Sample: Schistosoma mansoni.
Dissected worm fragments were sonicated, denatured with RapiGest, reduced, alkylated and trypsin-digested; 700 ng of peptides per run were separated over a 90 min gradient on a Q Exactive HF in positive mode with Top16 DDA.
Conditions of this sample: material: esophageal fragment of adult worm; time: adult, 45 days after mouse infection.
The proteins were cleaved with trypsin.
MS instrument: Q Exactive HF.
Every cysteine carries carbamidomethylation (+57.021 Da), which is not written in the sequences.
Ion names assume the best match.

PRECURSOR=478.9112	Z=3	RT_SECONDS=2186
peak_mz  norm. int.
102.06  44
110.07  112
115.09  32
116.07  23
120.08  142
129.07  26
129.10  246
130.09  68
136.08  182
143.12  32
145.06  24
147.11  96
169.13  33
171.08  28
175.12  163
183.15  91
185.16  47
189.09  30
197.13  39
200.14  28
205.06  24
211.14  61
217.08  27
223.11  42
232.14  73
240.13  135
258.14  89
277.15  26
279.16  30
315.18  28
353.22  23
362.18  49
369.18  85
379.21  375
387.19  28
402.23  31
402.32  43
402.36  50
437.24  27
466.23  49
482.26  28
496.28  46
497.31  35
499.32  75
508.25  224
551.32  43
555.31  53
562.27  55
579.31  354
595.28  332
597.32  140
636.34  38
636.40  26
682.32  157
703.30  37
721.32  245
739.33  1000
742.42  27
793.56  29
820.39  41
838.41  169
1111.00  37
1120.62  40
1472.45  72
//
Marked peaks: [(175.12, "y1+"), (232.14, "y2+"), (379.21, "y3+"), (508.25, "y4+"), (595.28, "y5+"), (682.32, "y6+"), (739.33, "y7+"), (838.41, "y8+"), (258.14, "b2+"), (387.19, "b3+"), (597.32, "b5+"), (362.18, "y3-NH3+"), (721.32, "y7-H2O+"), (820.39, "y8-H2O+"), (240.13, "b2-H2O+"), (369.18, "b3-H2O+"), (466.23, "b4-H2O+"), (579.31, "b5-H2O+"), (102.06, "a1+"), (145.06, "internal GS"), (183.15, "internal PL-CO"), (189.09, "internal SE-CO"), (211.14, "internal PL"), (217.08, "internal SE"), (120.08, "immonium F")]
Top hit: EKEPLVGSSEFGR
ID confidence: near certain
Other contenders: nothing close
PTMs: none
Theoretical neutral mass: 1433.7151 Da
Explained intensity: 68%
Backbone bonds with an ion: 10 of 12
Protein: Spectrin alpha chain (A0A5K4F8H0)
Species: Schistosoma mansoni
Observed mass: 1433.712 Da
Order not shown by the fragments: E1-K2, P4-L5